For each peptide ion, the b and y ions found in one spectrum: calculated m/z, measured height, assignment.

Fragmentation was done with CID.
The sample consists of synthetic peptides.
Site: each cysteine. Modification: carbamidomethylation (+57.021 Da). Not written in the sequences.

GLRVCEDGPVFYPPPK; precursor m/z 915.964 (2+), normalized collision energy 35
327.2139 = 8 b3
341.2183 = 103 y3
426.2823 = 8 b4
438.2711 = 429 y4
444.2056 = 9 b8++
492.7320 = 2 b9++
501.2764 = 4 y9++
542.2662 = 7 b10++
586.3130 = 11 b5
601.3344 = 60 y5
615.8004 = 20 b11++
623.3112 = 16 y11++
697.3321 = 13 b12++
703.3265 = 7 y12++
715.3556 = 46 b6
745.8585 = 22 b13++
748.4028 = 38 y6
794.3848 = 24 b14++
830.3825 = 604 b7
847.4713 = 8 y7
887.4040 = 44 b8
887.4532 = 44 y15++
944.5240 = 13 y8
984.4567 = 8 b9
1001.5455 = 431 y9
1083.5251 = 69 b10
1116.5724 = 46 y10
1230.5936 = 135 b11
1245.6150 = 10 y11
1393.6569 = 1000 b12
1405.6456 = 11 y12
1490.7097 = 71 b13
1504.7141 = 16 y13
1587.7625 = 4 b14

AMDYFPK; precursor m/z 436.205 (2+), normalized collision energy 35
147.1128 = 6 y1
203.0849 = 238 b2
244.1656 = 45 y2
318.1118 = 72 b3
335.1658 = 2 y5++
391.2340 = 36 y3
400.6860 = 79 y6++
481.1751 = 15 b4
554.2973 = 110 y4
628.2435 = 33 b5
669.3243 = 1000 y5
725.2963 = 11 b6
800.3647 = 42 y6

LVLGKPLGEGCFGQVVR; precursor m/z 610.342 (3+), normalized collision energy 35
175.1190 = 2 y1
187.1315 = 1 y3++
213.1598 = 65 b2
251.1608 = 1 y4++
274.1874 = 13 y2
279.6715 = 1 y5++
326.2438 = 13 b3
353.2057 = 10 y6++
361.2522 = 1 b7++
373.2558 = 11 y3
383.2653 = 3 b4
433.2211 = 9 y7++
454.2842 = 4 b9++
461.7318 = 10 y8++
482.7949 = 7 b10++
501.3144 = 8 y4
511.3603 = 12 b5
526.2531 = 2 y9++
554.7639 = 7 y10++
558.3358 = 56 y5
562.8102 = 21 b11++
636.3445 = 10 b12++
659.8323 = 11 y12++
664.8552 = 2 b13++
705.4042 = 47 y6
721.4971 = 7 b7
723.8798 = 6 y13++
728.8845 = 10 b14++
752.3904 = 153 y14++
778.4187 = 22 b15++
778.5186 = 22 b8
808.9325 = 1000 y15++
827.9529 = 13 b16++
858.4667 = 21 y16++
865.4349 = 6 y7
907.5612 = 10 b9
922.4564 = 8 y8
964.5826 = 4 b10
1108.5204 = 1 y10
1124.6133 = 6 b11
1271.6816 = 1 b12
1318.6572 = 1 y12

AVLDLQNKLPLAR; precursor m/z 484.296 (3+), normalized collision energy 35
171.1128 = 64 b2
175.1190 = 3 y1
228.6501 = 69 y4++
246.1561 = 7 y2
284.1969 = 15 b3
285.1921 = 7 y5++
349.2396 = 5 y6++
359.2401 = 21 y3
399.2238 = 19 b4
406.2610 = 7 y7++
441.7558 = 117 b8++
456.2929 = 749 y4
470.2903 = 12 y8++
498.2979 = 182 b9++
512.3079 = 14 b5
526.8324 = 16 y9++
546.8242 = 7 b10++
569.3770 = 15 y5
584.3458 = 122 y10++
603.3663 = 9 b11++
640.8879 = 1000 y11++
690.4221 = 8 y12++
697.4719 = 1 y6
754.4094 = 10 b7
811.5148 = 1 y7
882.5043 = 147 b8
995.5884 = 25 b9

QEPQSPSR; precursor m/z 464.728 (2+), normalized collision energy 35
175.1190 = 66 y1
258.1085 = 175 b2
262.1510 = 11 y2
336.1772 = 610 y6++
355.1612 = 51 b3
359.2037 = 316 y3
400.6985 = 29 y7++
446.2358 = 674 y4
483.2198 = 1000 b4
570.2518 = 68 b5
671.3471 = 312 y6
754.3366 = 19 b7

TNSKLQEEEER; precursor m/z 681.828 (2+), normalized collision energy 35
216.0979 = 120 b2
303.1299 = 50 b3
304.1616 = 237 y2
346.1483 = 1 y5++
401.2087 = 4 b7++
410.1776 = 1 y6++
431.2249 = 58 b4
433.2041 = 110 y3
466.7196 = 3 y7++
530.7671 = 205 y8++
544.3090 = 256 b5
562.2467 = 264 y4
574.2831 = 724 y9++
594.7726 = 10 b10++
631.3046 = 125 y10++
672.3675 = 351 b6
691.2893 = 277 y5
801.4101 = 248 b7
819.3479 = 672 y6
930.4527 = 57 b8
932.4319 = 1000 y7
1059.4952 = 157 b9
1060.5270 = 166 y8
1147.5590 = 152 y9
1188.5378 = 55 b10
1261.6019 = 1 y10

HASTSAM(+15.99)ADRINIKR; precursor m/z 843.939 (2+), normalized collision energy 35
303.2139 = 19 y2
416.2980 = 26 y3
484.2150 = 3 b5
493.2987 = 5 y8++
522.7300 = 6 b10++
530.3409 = 34 y4
555.2521 = 41 b6
579.2720 = 34 b11++
636.2935 = 17 b12++
643.4250 = 188 y5
645.8510 = 28 y11++
692.8355 = 14 b13++
696.3748 = 18 y12++
702.2875 = 8 b7
739.8908 = 136 y13++
756.8830 = 48 b14++
773.3246 = 70 b8
775.4094 = 38 y14++
799.5261 = 1000 y6
888.3516 = 564 b9
914.5530 = 7 y7
985.5901 = 27 y8
1044.4528 = 22 b10
1157.5367 = 37 b11
1271.5797 = 24 b12
1384.6638 = 30 b13
1391.7423 = 6 y12
1512.7588 = 508 b14

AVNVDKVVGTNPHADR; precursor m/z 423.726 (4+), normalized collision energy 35
171.1128 = 38 b2
175.1190 = 4 y1
181.0951 = 1 y3++
199.1031 = 4 y5+++
237.1174 = 1 y6+++
249.6246 = 5 y4++
270.8000 = 1 y7+++
285.1557 = 6 b3
290.1459 = 3 y2
298.1510 = 8 y5++
314.1767 = 8 b6++
322.8299 = 55 y9+++
355.1725 = 8 y6++
355.8527 = 19 y10+++
361.1830 = 7 y3
363.7109 = 20 b7++
384.2242 = 9 b4
398.5510 = 7 y11+++
405.6963 = 33 y7++
413.2451 = 33 b8++
434.2070 = 82 y8++
436.8933 = 23 y12+++
441.7558 = 4 b9++
444.5737 = 3 b13+++
468.2528 = 2 b14+++
469.9161 = 60 y13+++
483.7412 = 123 y9++
492.2797 = 3 b10++
498.2419 = 6 y4
499.2511 = 7 b5
507.9305 = 1000 y14+++
533.2755 = 13 y10++
540.9532 = 22 y15+++
549.3011 = 7 b11++
595.2947 = 9 y5
597.3229 = 5 y11++
597.8275 = 5 b12++
627.3461 = 20 b6
654.8364 = 4 y12++
666.3569 = 1 b13++
704.3706 = 1 y13++
709.3376 = 2 y6
726.4145 = 36 b7
759.3890 = 1 b15++
761.3920 = 1 y14++
825.4828 = 1 b8
867.4067 = 1 y8

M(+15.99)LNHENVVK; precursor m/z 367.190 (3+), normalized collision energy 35
123.5942 = 4 y2++
147.1128 = 138 y1
173.1284 = 39 y3++
230.1499 = 12 y4++
246.1812 = 198 y2
256.6179 = 43 b4++
261.1267 = 103 b2
294.6712 = 103 y5++
321.1392 = 116 b5++
345.2496 = 97 y3
363.2007 = 3 y6++
375.1697 = 12 b3
378.1607 = 23 b6++
420.2221 = 1000 y7++
427.6949 = 81 b7++
459.2926 = 119 y4
476.7642 = 278 y8++
477.2291 = 179 b8++
512.2286 = 26 b4
588.3351 = 72 y5
755.3141 = 12 b6
839.4370 = 4 y7
854.3825 = 54 b7

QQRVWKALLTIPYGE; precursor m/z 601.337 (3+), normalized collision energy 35
205.0819 = 78 y2
207.1164 = 1 b3++
257.1244 = 4 b2
349.6903 = 1 b5++
368.1452 = 27 y3
413.2256 = 8 b3
449.2563 = 10 b7++
465.1980 = 946 y4
505.7983 = 56 b8++
512.2939 = 20 b4
552.8186 = 110 y10++
562.3404 = 81 b9++
578.2820 = 96 y5
612.8642 = 150 b10++
669.4062 = 1000 b11++
679.3297 = 51 y6
695.3925 = 9 y12++
698.3733 = 55 b5
717.9326 = 48 b12++
773.4431 = 11 y13++
792.4138 = 43 y7
799.4643 = 431 b13++
826.4683 = 21 b6
827.9750 = 228 b14++
837.4723 = 16 y14++
897.5054 = 3 b7
905.4979 = 4 y8
976.5350 = 8 y9
1010.5894 = 3 b8
1104.6299 = 1 y10
1123.6735 = 2 b9
1224.7212 = 1 b10
1337.8052 = 1 b11

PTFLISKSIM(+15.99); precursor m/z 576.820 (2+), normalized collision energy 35
166.0532 = 52 y1
199.1077 = 141 b2
279.1373 = 70 y2
291.1518 = 2 y5++
346.1761 = 261 b3
366.1693 = 65 y3
394.2393 = 6 b7++
404.2359 = 6 y7++
437.7553 = 22 b8++
459.2602 = 701 b4
477.7701 = 51 y8++
494.2643 = 286 y4
494.2973 = 286 b9++
528.2939 = 45 y9++
572.3442 = 1 b5
581.2963 = 135 y5
659.3763 = 107 b6
694.3804 = 1000 y6
787.4713 = 68 b7
807.4645 = 468 y7
874.5033 = 97 b8
954.5328 = 666 y8
987.5873 = 243 b9
1055.5806 = 97 y9

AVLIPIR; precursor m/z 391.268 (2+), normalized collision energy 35
171.1128 = 336 b2
175.1190 = 4 y1
249.6736 = 2 y4++
284.1969 = 293 b3
288.2030 = 4 y2
306.2156 = 154 y5++
355.7498 = 18 y6++
385.2558 = 377 y3
397.2809 = 79 b4
494.3337 = 5 b5
498.3398 = 284 y4
607.4178 = 3 b6
611.4239 = 1000 y5

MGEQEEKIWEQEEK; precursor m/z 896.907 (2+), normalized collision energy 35
276.1554 = 54 y2
318.1118 = 48 b3
405.1980 = 48 y3
416.6789 = 1 b7++
446.1704 = 56 b4
473.2209 = 3 b8++
481.2349 = 15 y7++
533.2566 = 186 y4
566.2606 = 5 b9++
575.2130 = 71 b5
630.7819 = 2 b10++
662.2991 = 298 y5
674.3250 = 10 y10++
694.8112 = 17 b11++
704.2556 = 159 b6
738.3542 = 162 y11++
759.3325 = 39 b12++
802.8755 = 77 y12++
823.8538 = 44 b13++
831.3863 = 179 y13++
832.3505 = 211 b7
848.3785 = 1000 y6
945.4346 = 524 b8
961.4625 = 480 y7
1089.5575 = 445 y8
1131.5139 = 283 b9
1218.6001 = 329 y9
1260.5565 = 306 b10
1347.6427 = 162 y10
1388.6151 = 104 b11
1475.7013 = 18 y11
1517.6577 = 172 b12
1646.7003 = 83 b13
1661.7654 = 6 y13

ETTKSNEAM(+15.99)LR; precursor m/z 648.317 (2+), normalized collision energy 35
274.1397 = 20 b5++
288.2030 = 38 y2
332.1452 = 16 b3
431.2010 = 14 b8++
435.2384 = 21 y3
460.2402 = 56 b4
482.7477 = 345 y8++
506.2755 = 383 y4
533.2715 = 369 y9++
547.2722 = 63 b5
583.7953 = 327 y10++
635.3181 = 125 y5
749.3610 = 284 y6
790.3577 = 102 b7
836.3931 = 1000 y7
861.3948 = 27 b8
964.4880 = 61 y8
1008.4302 = 10 b9
1065.5358 = 35 y9